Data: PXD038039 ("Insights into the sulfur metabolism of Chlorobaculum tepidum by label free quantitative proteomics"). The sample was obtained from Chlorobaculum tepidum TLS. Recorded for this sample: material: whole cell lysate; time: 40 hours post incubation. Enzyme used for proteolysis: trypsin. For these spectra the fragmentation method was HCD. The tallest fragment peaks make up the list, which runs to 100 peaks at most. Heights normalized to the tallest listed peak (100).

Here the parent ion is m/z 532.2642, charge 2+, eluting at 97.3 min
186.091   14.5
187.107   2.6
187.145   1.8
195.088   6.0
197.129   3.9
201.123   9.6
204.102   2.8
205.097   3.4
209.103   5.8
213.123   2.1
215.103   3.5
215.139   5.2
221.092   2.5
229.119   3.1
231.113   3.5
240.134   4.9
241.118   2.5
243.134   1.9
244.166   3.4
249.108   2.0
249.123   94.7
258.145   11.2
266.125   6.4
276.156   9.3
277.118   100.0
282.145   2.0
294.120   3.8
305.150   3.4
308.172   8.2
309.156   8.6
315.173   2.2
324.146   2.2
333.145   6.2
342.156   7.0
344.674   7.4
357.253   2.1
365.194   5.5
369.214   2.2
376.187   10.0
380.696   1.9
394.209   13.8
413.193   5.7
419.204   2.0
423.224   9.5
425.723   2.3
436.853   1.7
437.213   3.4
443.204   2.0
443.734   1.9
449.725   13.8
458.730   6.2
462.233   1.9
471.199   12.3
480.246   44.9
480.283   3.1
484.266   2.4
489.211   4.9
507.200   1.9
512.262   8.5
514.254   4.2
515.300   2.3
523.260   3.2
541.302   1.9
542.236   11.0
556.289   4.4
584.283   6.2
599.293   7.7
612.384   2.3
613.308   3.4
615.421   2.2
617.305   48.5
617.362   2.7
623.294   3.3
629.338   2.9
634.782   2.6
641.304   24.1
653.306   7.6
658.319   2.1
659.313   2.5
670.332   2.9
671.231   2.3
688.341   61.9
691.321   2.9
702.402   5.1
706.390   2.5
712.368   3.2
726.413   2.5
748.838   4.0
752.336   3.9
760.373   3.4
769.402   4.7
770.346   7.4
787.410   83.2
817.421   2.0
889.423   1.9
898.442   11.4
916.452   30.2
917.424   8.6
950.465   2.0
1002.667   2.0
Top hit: FEVAHGFEK, probability 0.99
Modified residues: none; Formula: C50H70N12O14; Calculated mass: 1062.5134 Da; Precursor mass error: +0.4 ppm; Intensity explained: 78%; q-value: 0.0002; Source protein: Phenylalanine--tRNA ligase beta subunit (pheT, Q8KEF9); Protein positions: 572-580; Species: Chlorobaculum tepidum; Termini: one end was not made by the enzyme; Stretches of unproven order: none
Fragment annotation: y2 = 276.16, y3 = 423.22, y4 = 480.25, y5 = 617.31, y5 2+ = 309.16, y6 = 688.34, y6 2+ = 344.67, y7 = 787.41, y7 2+ = 394.21, y8 = 916.45, y8 2+ = 458.73, b2 = 277.12, b3 = 376.19, b5 = 584.28, b6 = 641.30, b8 = 917.42, y2-H2O = 258.15, y4-H2O = 462.23, y5-H2O = 599.29, y6-H2O = 670.33, y7-H2O = 769.40, y8-H2O = 898.44, y8-H2O 2+ = 449.73, b6-H2O = 623.29, a2 = 249.12, a5 = 556.29, a6 = 613.31, a8 = 889.42, parent-H2O 2+ = 523.26, HG internal = 195.09, EV-CO internal = 201.12, GF internal = 205.10, AH internal = 209.10, EV internal = 229.12, AHG internal = 266.13, VAH internal = 308.17, HGF internal = 342.16, VAHG internal = 365.19, AHGF internal = 413.19, EVAH internal = 437.21, HGFE internal = 471.20